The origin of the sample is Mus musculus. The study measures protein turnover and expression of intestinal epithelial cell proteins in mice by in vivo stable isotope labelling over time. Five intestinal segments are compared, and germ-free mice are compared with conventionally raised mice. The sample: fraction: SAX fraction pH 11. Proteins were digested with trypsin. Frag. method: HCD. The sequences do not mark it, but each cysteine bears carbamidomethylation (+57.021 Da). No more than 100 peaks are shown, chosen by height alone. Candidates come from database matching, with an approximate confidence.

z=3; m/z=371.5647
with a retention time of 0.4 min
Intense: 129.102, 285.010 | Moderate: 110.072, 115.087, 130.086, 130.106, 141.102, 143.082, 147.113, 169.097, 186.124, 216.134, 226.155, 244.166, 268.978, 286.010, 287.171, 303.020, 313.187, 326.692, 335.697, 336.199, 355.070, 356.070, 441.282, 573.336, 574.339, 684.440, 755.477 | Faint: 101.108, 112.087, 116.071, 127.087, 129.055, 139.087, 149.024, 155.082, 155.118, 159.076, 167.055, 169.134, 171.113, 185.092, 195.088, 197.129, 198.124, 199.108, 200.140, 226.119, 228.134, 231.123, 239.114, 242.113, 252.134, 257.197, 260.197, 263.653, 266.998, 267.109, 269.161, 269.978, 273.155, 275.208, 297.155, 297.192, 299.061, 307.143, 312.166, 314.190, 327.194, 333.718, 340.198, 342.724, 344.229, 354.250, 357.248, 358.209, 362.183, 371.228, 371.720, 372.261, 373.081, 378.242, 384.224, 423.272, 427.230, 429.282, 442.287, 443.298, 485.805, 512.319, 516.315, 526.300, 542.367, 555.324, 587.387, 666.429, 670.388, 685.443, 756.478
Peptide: AASKAPSKKPK (confidence 0.99)
Modified residues: none | Elemental formula: C49H89N15O14 | Calculated mass: 1111.6713 Da | Matched intensity: 38% | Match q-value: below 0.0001 | Residues whose order the peaks leave open: S3-K4, S7-K9
Ions assigned: 147.11 y_1, 244.17 y_2, 587.39 y_5, 684.44 y_6, 342.72 y_6++, 755.48 y_7, 378.24 y_7++, 485.81 y_9++, 143.08 b_2, 358.21 b_4, 526.30 b_6, 263.65 b_6++, 129.10 y_1-H2O, 130.09 y_1-NH3, 226.16 y_2-H2O, 354.25 y_3-H2O, 666.43 y_6-H2O, 333.72 y_6-H2O++, 512.32 y_10-H2O++, 340.20 b_4-H2O, 115.09 a_2, 101.11 imm(K), 130.11 y_1-H2O isotope, 685.44 y_6 isotope, 756.48 y_7 isotope